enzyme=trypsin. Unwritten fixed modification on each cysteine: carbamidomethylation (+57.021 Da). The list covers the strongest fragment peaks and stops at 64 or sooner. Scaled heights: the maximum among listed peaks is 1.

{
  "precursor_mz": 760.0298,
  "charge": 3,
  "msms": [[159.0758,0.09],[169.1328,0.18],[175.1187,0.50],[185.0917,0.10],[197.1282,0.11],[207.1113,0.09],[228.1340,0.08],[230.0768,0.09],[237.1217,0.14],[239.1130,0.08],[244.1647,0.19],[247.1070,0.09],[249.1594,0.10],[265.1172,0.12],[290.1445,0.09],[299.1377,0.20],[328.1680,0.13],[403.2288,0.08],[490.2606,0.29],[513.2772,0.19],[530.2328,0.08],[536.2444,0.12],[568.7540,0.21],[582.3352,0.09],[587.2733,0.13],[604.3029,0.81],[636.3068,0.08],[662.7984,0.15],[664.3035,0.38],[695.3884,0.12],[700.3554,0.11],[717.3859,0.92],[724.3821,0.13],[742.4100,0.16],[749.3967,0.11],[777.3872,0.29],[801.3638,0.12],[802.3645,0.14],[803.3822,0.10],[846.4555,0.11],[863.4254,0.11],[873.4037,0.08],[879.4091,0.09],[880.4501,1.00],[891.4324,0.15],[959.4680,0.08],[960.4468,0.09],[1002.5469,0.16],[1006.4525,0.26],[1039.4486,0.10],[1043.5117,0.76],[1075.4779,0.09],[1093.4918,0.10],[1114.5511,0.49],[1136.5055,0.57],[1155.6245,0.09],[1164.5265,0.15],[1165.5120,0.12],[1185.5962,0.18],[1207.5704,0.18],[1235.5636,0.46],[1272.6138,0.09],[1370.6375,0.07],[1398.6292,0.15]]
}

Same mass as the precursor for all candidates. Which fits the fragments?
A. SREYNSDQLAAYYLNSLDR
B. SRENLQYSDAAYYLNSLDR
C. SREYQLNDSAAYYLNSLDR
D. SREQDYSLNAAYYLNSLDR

C: SREYQLNDSAAYYLNSLDR. b and y ions that find a matching peak: 15 for A, 15 for B, 20 for C and 14 for D.

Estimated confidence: near certain, 99%
Fragment ions:
- 159.08: int. SA
- 175.12: y1
- 228.13: int. LN
- 230.08: int. ND
- 237.12: y4-NH3 2+
- 290.14: y2
- 403.23: y3
- 490.26: y4
- 536.24: b4
- 587.27: y5-NH3
- 604.30: y5
- 636.31: a5
- 664.30: b5
- 700.36: y6-NH3
- 717.39: y6
- 749.40: a6
- 777.39: b6
- 863.43: y7-NH3
- 880.45: y7
- 891.43: b7
- 1006.45: b8
- 1043.51: y8
- 1075.48: b9-H2O
- 1093.49: b9
- 1114.55: y9
- 1164.53: b10
- 1185.60: y10
- 1207.57: a11
- 1235.56: b11
- 1272.61: y11
- 1370.64: a12
- 1398.63: b12